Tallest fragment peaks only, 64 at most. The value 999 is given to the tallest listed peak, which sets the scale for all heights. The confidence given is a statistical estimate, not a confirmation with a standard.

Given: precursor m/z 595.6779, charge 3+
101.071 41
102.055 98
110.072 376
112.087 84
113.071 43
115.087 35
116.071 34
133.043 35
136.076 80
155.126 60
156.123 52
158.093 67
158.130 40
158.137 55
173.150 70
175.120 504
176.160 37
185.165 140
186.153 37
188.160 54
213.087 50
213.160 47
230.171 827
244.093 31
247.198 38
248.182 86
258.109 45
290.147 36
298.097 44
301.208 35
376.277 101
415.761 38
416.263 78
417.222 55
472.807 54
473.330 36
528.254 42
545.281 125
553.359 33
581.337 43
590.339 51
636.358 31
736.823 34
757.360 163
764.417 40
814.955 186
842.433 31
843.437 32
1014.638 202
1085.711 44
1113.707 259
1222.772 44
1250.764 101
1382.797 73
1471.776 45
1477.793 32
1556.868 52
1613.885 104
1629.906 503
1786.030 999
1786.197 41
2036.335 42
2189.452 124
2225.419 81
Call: [+229.1629]-NEK[+229.1629]IAVHC[+57.0215]TVR
Probability: 99%
Mods: a TMT 6/10/11-plex tag on the N-terminus, a TMT 6/10/11-plex tag on K3 and carbamidomethylation on C8
Protein: Large ribosomal subunit protein uL5 (RPL11, P62913)
Residues whose order the peaks leave open: N1-K3, C8-V10
Fragment matches:
175.12 y(1)+
842.43 y(7)+
415.76 b(3)++
1014.64 b(5)+
1113.71 b(6)+
1250.76 b(7)+
158.09 y(1)-NH3+
1085.71 a(6)+
1222.77 a(7)+
102.06 E immonium
110.07 H immonium
112.09 R-NH3 immonium
133.04 C(cam) immonium
230.17 tag ion
843.44 y(7)+ 13C

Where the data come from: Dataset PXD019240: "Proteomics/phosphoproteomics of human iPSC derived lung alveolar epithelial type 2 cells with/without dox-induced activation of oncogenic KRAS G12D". Sample species: Homo sapiens. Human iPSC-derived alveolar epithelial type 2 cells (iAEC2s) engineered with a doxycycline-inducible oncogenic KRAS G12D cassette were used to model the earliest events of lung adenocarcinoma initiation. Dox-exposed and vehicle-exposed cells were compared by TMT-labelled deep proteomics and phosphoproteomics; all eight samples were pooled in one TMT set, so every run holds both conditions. Sample conditions: strain: iPSC line with NKX2-1 GFP and SFTPC tdTomato reporters; material: iPSC-derived alveolar epithelial type 2 cells; genotype: doxycycline-inducible KRAS G12D in AAVS1; extract: whole proteome; tmt mix: doxycycline vs vehicle. Proteolysis was carried out with trypsin. The mass spectrometer used for acquisition was Q Exactive HF-X. Note that fragments of known charge are reported as if singly charged.